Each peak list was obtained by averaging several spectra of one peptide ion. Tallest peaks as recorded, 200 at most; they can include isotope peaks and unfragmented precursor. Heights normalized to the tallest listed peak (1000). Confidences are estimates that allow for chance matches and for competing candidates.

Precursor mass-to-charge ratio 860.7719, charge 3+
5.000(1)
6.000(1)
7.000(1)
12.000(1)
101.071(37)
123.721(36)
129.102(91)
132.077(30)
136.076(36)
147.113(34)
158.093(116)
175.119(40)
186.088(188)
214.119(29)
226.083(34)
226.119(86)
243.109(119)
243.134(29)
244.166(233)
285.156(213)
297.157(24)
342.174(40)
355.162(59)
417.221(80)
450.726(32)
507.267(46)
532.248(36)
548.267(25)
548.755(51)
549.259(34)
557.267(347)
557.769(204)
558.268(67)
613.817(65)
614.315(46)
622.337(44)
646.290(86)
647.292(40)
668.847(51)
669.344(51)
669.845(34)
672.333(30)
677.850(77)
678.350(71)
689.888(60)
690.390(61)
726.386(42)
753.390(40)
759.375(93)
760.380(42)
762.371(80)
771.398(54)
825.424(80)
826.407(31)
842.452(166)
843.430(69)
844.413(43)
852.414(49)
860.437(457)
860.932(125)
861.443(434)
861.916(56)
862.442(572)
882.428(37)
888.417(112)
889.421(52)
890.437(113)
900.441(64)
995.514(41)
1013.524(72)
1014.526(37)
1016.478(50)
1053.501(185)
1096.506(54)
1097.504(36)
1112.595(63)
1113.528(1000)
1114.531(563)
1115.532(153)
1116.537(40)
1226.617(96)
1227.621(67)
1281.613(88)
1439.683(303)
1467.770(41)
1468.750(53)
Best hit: EGKTGQAVELVNQLPQELNDNQR [near certain]
Mods: none; Chemical formula: C107H178N34O40; Intensity explained: 55%; Residues the ladder does not order: E1-A7, N21-Q22
Peak identities: 101.071 (Imm-Q) | 158.093 (int GQ-28) | 175.119 (y1) | 186.088 (int GQ) | 214.119 (int VN) | 226.119 (int PQ) | 243.109 (int NQ) | 243.134 (int EL) | 297.157 (b3-18) | 342.174 (int VNQ) | 355.162 (int PQE) | 417.221 (y3) | 450.726 (b9^2+) | 507.267 (b10^2+) | 532.248 (y4) | 548.755 (y9-17^2+) | 549.259 (y9-17^2+ iso1) | 557.267 (y9^2+) | 557.769 (y9^2+ iso1) | 558.268 (y9^2+ iso2) | 613.817 (b12^2+) | 614.315 (b12^2+ iso1) | 646.290 (y5) | 647.292 (y5 iso1) | 668.847 (b13-18^2+) | 669.344 (b13-18^2+ iso1) | 669.845 (b13-18^2+ iso2) | 672.333 (b7) | 677.850 (b13^2+) | 678.350 (b13^2+ iso1) | 753.390 (b8-18) | 759.375 (y6) | 760.380 (y6 iso1) | 771.398 (b8) | 882.428 (b9-18) | 888.417 (y7) | 889.421 (y7 iso1) | 900.441 (b9) | 995.514 (b10-18) | 1013.524 (b10) | 1014.526 (b10 iso1) | 1016.478 (y8) | 1096.506 (y9-17) | 1097.504 (y9-17 iso1) | 1112.595 (b11) | 1113.528 (y9) | 1114.531 (y9 iso1) | 1115.532 (y9 iso2) | 1116.537 (y9 iso3) | 1467.770 (b14) | 1468.750 (b14 iso1)

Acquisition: Sample organism: Escherichia coli. MS/MS fragmentation: HCD.